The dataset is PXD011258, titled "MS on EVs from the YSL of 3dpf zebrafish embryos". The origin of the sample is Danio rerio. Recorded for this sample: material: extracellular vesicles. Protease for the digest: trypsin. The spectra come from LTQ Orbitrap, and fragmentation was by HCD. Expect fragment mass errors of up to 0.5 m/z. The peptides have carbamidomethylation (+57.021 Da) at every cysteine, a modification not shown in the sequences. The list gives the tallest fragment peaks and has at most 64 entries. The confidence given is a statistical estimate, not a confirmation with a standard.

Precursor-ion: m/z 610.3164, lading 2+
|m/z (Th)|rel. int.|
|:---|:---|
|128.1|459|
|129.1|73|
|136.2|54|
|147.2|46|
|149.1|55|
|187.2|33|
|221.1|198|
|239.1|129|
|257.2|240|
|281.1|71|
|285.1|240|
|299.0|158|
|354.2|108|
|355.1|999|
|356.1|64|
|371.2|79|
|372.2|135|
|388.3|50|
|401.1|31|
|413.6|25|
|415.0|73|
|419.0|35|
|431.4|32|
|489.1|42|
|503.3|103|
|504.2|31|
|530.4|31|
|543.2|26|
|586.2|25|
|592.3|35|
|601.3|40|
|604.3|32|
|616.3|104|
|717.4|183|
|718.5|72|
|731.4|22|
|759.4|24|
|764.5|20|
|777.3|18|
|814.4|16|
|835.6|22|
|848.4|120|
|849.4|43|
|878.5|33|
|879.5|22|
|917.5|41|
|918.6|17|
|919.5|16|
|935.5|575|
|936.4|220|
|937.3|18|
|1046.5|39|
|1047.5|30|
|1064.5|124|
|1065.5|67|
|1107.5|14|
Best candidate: [+42.0106]-LESMTLDQLK [75%]
Observed mass: 1218.618 Da
Peak labels:
a1+ 128.1
y1+ 147.2
a2+ 257.2
b2+ 285.1
b3-H2O+ 354.2
y3-NH3+ 371.2
b3+ 372.2
y3+ 388.3
y4+ or b4+ 503.3
b5-H2O+ 586.2
p-H2O++ 601.3
b5+ 604.3
y5+ 616.3
y6+ or b6+ 717.4
b7-H2O+ 814.4
y7+ 848.4
y7+ iso1 849.4
y8-H2O+ 917.5
y8+ 935.5
y8+ iso1 936.4
y9-H2O+ 1046.5
y9+ 1064.5
y9+ iso1 1065.5